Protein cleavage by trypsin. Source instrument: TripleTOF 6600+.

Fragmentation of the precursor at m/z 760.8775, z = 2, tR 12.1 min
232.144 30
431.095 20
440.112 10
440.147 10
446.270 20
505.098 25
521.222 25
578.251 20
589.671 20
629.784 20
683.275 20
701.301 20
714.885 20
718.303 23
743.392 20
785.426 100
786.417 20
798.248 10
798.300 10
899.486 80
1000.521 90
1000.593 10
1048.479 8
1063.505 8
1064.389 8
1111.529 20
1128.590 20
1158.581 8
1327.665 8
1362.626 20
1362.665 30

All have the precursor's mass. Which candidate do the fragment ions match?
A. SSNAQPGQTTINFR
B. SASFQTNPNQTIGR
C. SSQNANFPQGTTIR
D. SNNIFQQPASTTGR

The peptide is SASFQTNPNQTIGR (B). b and y ion matches: 0 for A, 7 for B, 0 for C and 1 for D.

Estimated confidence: 99%
Interpreted peaks:
- y2 +GR, 232.144
- y4 +TI, 446.270
- y7 +PNQ, 785.426
- y8 +N, 899.486
- y9 +T, 1000.521
- y10 +Q, 1128.590
- y12 +SF, 1362.665
- y10-NH3, 1111.529
- b7-H2O, 718.303